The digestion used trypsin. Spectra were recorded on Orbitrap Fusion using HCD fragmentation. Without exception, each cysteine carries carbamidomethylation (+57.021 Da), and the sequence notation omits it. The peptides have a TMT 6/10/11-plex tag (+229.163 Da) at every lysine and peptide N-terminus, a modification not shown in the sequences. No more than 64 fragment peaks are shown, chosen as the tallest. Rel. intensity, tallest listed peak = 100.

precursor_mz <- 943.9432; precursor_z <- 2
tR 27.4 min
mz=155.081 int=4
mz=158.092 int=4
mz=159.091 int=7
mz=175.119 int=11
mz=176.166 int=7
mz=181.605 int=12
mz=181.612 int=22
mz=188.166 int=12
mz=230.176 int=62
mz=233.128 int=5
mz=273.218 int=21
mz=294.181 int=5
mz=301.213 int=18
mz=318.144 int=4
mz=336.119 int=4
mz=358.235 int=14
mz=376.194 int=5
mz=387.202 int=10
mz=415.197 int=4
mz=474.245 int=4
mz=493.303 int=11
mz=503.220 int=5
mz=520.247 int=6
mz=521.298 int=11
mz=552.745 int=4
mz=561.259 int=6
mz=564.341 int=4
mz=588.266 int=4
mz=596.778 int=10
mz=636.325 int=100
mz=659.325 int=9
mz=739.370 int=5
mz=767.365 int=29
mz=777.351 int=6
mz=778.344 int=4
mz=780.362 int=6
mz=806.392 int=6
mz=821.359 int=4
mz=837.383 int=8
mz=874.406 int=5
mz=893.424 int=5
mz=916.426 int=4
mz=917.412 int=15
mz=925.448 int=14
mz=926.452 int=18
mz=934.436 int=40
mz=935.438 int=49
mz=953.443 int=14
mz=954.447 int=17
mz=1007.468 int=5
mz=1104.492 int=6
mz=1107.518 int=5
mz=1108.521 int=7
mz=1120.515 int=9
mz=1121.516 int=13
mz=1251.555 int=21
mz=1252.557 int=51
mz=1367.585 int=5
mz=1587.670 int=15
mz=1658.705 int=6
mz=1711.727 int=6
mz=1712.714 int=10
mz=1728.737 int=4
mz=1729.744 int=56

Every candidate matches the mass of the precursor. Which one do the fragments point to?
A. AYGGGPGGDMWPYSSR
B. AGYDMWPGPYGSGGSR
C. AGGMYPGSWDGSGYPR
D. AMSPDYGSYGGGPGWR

B (AGYDMWPGPYGSGGSR). Ion matches (b and y): 4 for A, 13 for B, 5 for C and 2 for D.

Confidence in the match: near certain
Marked peaks: {"155.081": "internal-PG", "158.092": "y1-NH3", "159.091": "imm. W", "175.119": "y1", "318.144": "internal-GPY", "336.119": "internal-GYD", "376.194": "y4", "415.197": "internal-PGPY", "493.303": "a3", "503.220": "y6-NH3", "520.247": "y6", "521.298": "b3", "636.325": "b4", "739.370": "a5", "767.365": "b5", "780.362": "y8", "837.383": "y9", "916.426": "y10-H2O", "917.412": "y10-NH3", "925.448": "a6", "934.436": "y10", "953.443": "b6", "954.447": "b6 iso1", "1107.518": "b8", "1120.515": "y11", "1251.555": "y12"}